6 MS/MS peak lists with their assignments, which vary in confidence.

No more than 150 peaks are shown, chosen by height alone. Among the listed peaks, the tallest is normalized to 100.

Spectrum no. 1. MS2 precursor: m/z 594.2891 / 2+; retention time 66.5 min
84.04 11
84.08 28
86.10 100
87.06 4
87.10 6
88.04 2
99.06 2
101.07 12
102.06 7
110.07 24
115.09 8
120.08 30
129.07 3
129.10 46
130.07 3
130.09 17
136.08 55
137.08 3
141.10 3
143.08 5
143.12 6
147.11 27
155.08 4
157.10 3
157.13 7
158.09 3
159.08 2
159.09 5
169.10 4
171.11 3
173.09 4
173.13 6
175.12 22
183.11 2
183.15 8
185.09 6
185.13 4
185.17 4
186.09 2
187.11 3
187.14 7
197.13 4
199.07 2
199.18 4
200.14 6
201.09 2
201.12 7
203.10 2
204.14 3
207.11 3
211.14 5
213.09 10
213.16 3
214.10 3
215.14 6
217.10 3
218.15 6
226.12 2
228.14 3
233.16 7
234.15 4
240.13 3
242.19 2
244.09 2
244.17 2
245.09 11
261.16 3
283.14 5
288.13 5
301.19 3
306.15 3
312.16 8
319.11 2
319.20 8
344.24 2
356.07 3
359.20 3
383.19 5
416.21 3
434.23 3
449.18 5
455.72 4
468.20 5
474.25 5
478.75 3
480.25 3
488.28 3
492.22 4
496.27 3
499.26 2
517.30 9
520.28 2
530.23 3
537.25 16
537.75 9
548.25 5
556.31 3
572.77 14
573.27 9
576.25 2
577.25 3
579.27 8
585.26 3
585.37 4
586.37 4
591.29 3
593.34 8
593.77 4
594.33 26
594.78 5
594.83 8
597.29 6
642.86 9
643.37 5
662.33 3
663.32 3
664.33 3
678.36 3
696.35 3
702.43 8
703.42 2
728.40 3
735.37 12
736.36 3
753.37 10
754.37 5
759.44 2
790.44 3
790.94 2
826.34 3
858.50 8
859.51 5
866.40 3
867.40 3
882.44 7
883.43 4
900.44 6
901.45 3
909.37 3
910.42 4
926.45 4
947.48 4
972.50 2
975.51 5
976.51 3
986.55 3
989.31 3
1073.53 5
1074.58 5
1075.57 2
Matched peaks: none made
Likeliest peptide: unknown

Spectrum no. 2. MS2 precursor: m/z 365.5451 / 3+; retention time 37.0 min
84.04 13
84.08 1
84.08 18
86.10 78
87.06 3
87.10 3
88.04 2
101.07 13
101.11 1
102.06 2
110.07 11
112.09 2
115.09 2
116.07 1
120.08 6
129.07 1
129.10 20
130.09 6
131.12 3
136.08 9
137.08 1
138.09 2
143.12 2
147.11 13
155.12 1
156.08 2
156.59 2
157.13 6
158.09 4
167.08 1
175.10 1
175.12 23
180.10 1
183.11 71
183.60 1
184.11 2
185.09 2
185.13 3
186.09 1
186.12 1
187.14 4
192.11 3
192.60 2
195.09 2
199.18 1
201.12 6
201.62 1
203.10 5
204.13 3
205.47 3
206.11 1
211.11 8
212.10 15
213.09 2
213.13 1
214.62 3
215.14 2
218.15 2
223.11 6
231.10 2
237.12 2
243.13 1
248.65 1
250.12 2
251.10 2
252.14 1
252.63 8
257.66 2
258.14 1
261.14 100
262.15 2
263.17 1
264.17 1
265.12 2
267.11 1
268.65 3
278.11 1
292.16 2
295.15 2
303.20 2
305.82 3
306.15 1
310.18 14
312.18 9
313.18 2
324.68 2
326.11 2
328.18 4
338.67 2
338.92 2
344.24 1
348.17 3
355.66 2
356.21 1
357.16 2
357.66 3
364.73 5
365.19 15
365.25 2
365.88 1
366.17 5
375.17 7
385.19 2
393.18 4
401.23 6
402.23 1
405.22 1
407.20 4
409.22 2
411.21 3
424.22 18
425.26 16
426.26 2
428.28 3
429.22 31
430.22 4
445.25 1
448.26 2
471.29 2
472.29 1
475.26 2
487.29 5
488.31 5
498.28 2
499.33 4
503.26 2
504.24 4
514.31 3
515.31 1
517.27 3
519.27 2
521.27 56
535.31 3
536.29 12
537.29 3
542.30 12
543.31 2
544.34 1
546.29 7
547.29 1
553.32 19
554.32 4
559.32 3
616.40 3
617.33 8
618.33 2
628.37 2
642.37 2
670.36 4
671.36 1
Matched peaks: 175.12 [y1] | 312.18 [y2] | 156.59 [y2++] | 425.26 [y3] | 213.13 [y3++] | 553.32 [y4] | 328.18 [b2] | 429.22 [b3] | 542.30 [b4] | 670.36 [b5] | 158.09 [y1-NH3] | 295.15 [y2-NH3] | 535.31 [y4-H2O] | 536.29 [y4-NH3] | 268.65 [y4-NH3++] | 156.08 [b2-NH3++] | 411.21 [b3-H2O] | 206.11 [b3-H2O++] | 401.23 [a3] | 514.31 [a4] | 642.37 [a5] | 84.04 [immonium Q-NH3] | 86.10 [immonium L/I] | 87.06 [immonium N] | 101.07 [immonium Q] | 110.07 [immonium H] | 112.09 [immonium R-NH3] | 87.10 [immonium L/I 13C] | 313.18 [y2 13C] | 402.23 [a3 13C] | 426.26 [y3 13C] | 430.22 [b3 13C] | 515.31 [a4 13C] | 543.31 [b4 13C] | 554.32 [y4 13C]
Likeliest peptide: [+57.0215]-RNTLQLHR [0.65]

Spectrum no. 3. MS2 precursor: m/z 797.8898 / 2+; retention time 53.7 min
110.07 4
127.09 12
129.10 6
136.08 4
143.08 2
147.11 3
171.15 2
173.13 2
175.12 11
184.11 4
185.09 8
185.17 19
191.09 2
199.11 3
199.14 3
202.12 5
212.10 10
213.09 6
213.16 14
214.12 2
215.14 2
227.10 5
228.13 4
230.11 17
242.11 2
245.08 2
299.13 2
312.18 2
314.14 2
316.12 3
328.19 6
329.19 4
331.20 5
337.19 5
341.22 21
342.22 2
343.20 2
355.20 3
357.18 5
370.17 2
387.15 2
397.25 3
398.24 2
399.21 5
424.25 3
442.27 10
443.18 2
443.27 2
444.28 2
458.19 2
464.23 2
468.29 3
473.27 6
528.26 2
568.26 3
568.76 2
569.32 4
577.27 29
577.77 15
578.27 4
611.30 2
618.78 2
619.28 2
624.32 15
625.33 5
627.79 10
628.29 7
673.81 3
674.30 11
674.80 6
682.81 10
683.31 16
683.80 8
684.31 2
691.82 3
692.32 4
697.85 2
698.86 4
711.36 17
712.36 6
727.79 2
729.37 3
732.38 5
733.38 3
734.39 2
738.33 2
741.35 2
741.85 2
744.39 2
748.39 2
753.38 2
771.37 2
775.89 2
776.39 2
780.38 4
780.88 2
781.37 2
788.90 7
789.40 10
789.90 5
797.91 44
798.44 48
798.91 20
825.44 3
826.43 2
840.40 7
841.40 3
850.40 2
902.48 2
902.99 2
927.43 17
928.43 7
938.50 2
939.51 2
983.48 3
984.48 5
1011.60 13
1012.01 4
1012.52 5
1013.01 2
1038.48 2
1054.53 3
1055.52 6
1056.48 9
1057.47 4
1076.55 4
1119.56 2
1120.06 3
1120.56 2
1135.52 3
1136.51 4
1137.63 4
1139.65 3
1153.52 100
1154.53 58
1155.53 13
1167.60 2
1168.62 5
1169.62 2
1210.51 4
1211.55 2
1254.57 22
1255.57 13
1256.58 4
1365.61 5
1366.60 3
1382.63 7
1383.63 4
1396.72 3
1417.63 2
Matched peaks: 175.12 [y1] | 312.18 [y2] | 399.21 [y3] | 624.32 [y5] | 711.36 [y6] | 840.40 [y7] | 927.43 [y8] | 1056.48 [y9] | 1153.52 [y10] | 577.27 [y10++] | 1254.57 [y11] | 627.79 [y11++] | 1382.63 [y12] | 691.82 [y12++] | 741.35 [y13++] | 213.16 [b2] | 341.22 [b3] | 442.27 [b4] | 1135.52 [y10-H2O] | 1136.51 [y10-NH3] | 568.26 [y10-H2O++] | 618.78 [y11-H2O++] | 1365.61 [y12-NH3] | 682.81 [y12-H2O++] | 683.31 [y12-NH3++] | 424.25 [b4-H2O] | 185.17 [a2] | 185.09 [int SP] | 199.11 [int TP] | 202.12 [int QT-CO] | 212.10 [int QT-H2O] | 227.10 [int PE] | 228.13 [int VQ] | 230.11 [int QT] | 314.14 [int PES] | 443.18 [int PESE] | 110.07 [immonium H] | 342.22 [b3 13C] | 443.27 [b4 13C] | 568.76 [y10-H2O++ 13C] | 577.77 [y10++ 13C] | 578.27 [y10++ 13C2] | 619.28 [y11-H2O++ 13C] | 625.33 [y5 13C] | 628.29 [y11++ 13C] | 692.32 [y12++ 13C] | 712.36 [y6 13C] | 741.85 [y13++ 13C] | 841.40 [y7 13C] | 928.43 [y8 13C] | 1057.47 [y9 13C] | 1154.53 [y10 13C] | 1155.53 [y10 13C2] | 1255.57 [y11 13C] | 1256.58 [y11 13C2] | 1366.60 [y12-NH3 13C] | 1383.63 [y12 13C]
Likeliest peptide: LVQTPESESPQSHR [0.90]
Molecular formula: C66H107N21O25
Monoisotopic mass: 1593.7747 Da
Error: -6.0 ppm
Matched intensity: 58%
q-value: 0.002
Protein's organism: Homo sapiens
Stretches of unproven order: P10-Q11

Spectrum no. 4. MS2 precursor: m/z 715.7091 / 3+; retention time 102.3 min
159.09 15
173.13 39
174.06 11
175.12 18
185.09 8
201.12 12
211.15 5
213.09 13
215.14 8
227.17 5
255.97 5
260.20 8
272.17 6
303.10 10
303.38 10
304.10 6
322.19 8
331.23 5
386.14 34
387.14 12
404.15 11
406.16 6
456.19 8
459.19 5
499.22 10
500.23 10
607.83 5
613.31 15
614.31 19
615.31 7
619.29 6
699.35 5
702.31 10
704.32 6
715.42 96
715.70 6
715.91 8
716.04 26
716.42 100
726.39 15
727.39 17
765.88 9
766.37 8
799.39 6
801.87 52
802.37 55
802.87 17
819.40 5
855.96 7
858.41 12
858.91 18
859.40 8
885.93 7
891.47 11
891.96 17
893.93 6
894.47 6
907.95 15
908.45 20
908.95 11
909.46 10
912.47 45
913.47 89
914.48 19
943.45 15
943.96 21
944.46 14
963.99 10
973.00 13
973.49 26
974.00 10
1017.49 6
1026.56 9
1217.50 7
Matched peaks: 260.20 [y2] | 331.23 [y3] | 891.47 [y16++] | 973.00 [y17++] | 201.12 [b2] | 801.87 [b14++] | 858.41 [b15++] | 907.95 [b16++] | 943.45 [b17++] | 963.99 [y17-H2O++] | 173.13 [a2] | 715.70 [precursor+++] | 802.37 [b14++ 13C] | 802.87 [b14++ 13C2] | 858.91 [b15++ 13C] | 908.45 [b16++ 13C] | 908.95 [b16++ 13C2] | 909.46 [b16++ 13C3] | 943.96 [b17++ 13C] | 944.46 [b17++ 13C2] | 973.49 [y17++ 13C] | 974.00 [y17++ 13C2]
Likeliest peptide: SLYALFSQFGHVVDIVALK with a calcium ion in place of two protons (+37.947 Da); the site is not settled [0.40]

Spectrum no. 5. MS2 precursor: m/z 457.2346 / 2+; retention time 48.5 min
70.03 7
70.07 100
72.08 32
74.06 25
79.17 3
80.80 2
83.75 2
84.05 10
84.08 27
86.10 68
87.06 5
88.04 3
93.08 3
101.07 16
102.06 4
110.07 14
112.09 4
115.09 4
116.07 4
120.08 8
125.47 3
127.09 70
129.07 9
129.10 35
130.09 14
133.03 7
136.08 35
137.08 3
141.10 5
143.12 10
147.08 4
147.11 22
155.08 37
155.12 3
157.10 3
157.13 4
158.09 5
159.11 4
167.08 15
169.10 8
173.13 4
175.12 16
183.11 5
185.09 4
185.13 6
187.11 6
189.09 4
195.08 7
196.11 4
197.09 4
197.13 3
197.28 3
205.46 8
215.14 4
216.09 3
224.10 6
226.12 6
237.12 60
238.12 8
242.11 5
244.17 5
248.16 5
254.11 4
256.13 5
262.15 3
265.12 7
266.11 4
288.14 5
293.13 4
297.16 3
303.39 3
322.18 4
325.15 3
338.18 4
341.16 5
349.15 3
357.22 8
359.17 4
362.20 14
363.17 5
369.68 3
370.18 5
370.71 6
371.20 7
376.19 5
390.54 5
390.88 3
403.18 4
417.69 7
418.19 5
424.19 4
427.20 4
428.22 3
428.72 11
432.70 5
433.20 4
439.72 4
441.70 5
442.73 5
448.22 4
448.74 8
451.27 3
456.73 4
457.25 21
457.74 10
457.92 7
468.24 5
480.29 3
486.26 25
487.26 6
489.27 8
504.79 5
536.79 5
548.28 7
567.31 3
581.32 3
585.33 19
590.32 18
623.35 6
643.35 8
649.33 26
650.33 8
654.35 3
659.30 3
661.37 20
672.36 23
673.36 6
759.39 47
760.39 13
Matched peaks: 147.11 [y1] | 357.22 [y3] | 486.26 [y4] | 585.33 [y5] | 672.36 [y6] | 759.39 [y7] | 428.72 [y8++] | 155.08 [b2] | 242.11 [b3] | 129.10 [y1-H2O] | 130.09 [y1-NH3] | 468.24 [y4-H2O] | 567.31 [y5-H2O] | 654.35 [y6-H2O] | 371.20 [y7-H2O++] | 224.10 [b3-H2O] | 127.09 [a2] | 448.22 [precursor-H2O++] | 157.10 [int PS-CO] | 159.11 [int SV-CO] | 167.08 [int PS-H2O] | 169.10 [int SV-H2O] | 185.09 [int PS] | 187.11 [int SV] | 403.18 [int SSVE] | 70.07 [immonium P] | 72.08 [immonium V] | 84.05 [immonium E-H2O] | 84.08 [immonium K-NH3] | 86.10 [immonium L/I] | 102.06 [immonium E] | 487.26 [y4 13C] | 673.36 [y6 13C] | 760.39 [y7 13C]
Likeliest peptide: GPSSVED[-18.0106]IK [0.85]
Molecular formula: C39H64N10O15
Monoisotopic mass: 912.4553 Da
Error: -0.7 ppm
Matched intensity: 49%
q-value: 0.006
Protein's organism: Homo sapiens
Stretches of unproven order: D7-I8

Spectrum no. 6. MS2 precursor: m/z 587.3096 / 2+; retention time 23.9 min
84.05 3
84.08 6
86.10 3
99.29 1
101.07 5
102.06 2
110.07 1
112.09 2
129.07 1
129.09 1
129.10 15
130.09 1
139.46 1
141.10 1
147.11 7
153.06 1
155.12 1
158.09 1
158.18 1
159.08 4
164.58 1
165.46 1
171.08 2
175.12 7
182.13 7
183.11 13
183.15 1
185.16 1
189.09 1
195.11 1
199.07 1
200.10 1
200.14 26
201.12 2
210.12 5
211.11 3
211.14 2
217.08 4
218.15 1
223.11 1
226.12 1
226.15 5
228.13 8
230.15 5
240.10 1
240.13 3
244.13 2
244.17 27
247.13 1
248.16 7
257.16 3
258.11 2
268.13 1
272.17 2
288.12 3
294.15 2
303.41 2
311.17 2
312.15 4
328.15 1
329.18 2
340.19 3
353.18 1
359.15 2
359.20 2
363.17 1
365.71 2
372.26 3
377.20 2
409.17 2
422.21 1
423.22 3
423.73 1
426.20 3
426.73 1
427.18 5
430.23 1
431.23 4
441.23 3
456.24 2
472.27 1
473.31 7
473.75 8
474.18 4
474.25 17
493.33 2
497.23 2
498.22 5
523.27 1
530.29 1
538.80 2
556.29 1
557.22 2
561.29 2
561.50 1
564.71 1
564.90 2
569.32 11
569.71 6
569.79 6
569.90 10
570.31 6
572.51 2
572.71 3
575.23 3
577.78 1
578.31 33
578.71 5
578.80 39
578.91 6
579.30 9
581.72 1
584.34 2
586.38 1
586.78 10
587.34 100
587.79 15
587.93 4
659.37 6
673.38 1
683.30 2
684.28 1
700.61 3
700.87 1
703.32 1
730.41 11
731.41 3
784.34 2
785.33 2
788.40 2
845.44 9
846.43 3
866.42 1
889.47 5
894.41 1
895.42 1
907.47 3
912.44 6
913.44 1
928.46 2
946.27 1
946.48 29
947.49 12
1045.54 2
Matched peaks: 147.11 [y1] | 244.17 [y2] | 372.26 [y3] | 473.31 [y4] | 659.37 [y5] | 730.41 [y6] | 365.71 [y6++] | 845.44 [y7] | 423.22 [y7++] | 946.48 [y8] | 473.75 [y8++] | 523.27 [y9++] | 228.13 [b2] | 329.18 [b3] | 129.10 [y1-H2O] | 130.09 [y1-NH3] | 226.15 [y2-H2O] | 210.12 [b2-H2O] | 211.11 [b2-NH3] | 311.17 [b3-H2O] | 312.15 [b3-NH3] | 426.20 [b4-H2O] | 427.18 [b4-NH3] | 497.23 [b5-H2O] | 498.22 [b5-NH3] | 683.30 [b6-H2O] | 684.28 [b6-NH3] | 784.34 [b7-H2O] | 785.33 [b7-NH3] | 912.44 [b8-H2O] | 101.07 [a1] | 200.14 [a2] | 578.31 [precursor-H2O++] | 183.11 [int VT-H2O] | 189.09 [int TD-CO] | 199.07 [int TD-H2O] | 201.12 [int VT] | 217.08 [int TD] | 230.15 [int TK] | 240.10 [int AE[+57.0215]-H2O] | 258.11 [int AE[+57.0215]] | 288.12 [int E[+57.0215]T] | 474.18 [int TDAE[+57.0215]] | 84.05 [immonium Q-NH3] | 84.08 [immonium K-NH3] | 423.73 [y7++ 13C] | 578.80 [precursor-H2O++ 13C] | 731.41 [y6 13C] | 913.44 [b8-H2O 13C] | 947.49 [y8 13C]
Likeliest peptide: QVTDAE[+57.0215]TKPK [0.75]

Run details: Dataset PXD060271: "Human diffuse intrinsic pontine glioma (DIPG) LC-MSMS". Taxon: Homo sapiens. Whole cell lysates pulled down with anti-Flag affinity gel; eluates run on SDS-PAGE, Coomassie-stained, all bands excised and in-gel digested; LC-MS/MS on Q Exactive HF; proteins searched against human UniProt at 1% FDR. The digestion used trypsin. The peptide ions were fragmented by HCD; the mass spectrometer was Q Exactive HF.